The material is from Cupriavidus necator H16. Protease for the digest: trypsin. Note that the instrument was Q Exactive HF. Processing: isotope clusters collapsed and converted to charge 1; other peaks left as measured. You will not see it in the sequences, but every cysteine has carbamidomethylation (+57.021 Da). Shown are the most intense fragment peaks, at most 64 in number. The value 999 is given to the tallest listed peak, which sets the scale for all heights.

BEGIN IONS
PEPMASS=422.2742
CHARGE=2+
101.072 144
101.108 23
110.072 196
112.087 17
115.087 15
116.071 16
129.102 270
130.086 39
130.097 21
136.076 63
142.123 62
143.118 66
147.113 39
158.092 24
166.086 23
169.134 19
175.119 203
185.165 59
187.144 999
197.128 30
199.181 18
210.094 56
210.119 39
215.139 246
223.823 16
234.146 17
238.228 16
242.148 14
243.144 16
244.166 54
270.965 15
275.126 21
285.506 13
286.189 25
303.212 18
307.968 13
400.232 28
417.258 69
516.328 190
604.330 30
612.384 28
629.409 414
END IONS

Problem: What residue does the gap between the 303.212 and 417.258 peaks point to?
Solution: Between the peaks lies a gap of 114.046, matching asparagine (N), for which the residue mass is 114.043.

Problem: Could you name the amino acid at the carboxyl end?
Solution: The residue is arginine (R).

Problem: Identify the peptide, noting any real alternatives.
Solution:
* TIIVNKR (prob. 0.99)

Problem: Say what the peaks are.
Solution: 101.11: immonium K, 112.09: immonium R-NH3, 158.09: y1-NH3, 175.12: y1, 187.14: a2, 197.13: b2-H2O, 215.14: b2, 243.14: internal NK, 286.19: y2-NH3, 303.21: y2, 400.23: y3-NH3, 417.26: y3, 516.33: y4, 612.38: y5-NH3, 629.41: y5

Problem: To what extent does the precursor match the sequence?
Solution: The error is +0.1 ppm relative to the theoretical m/z of 422.2742.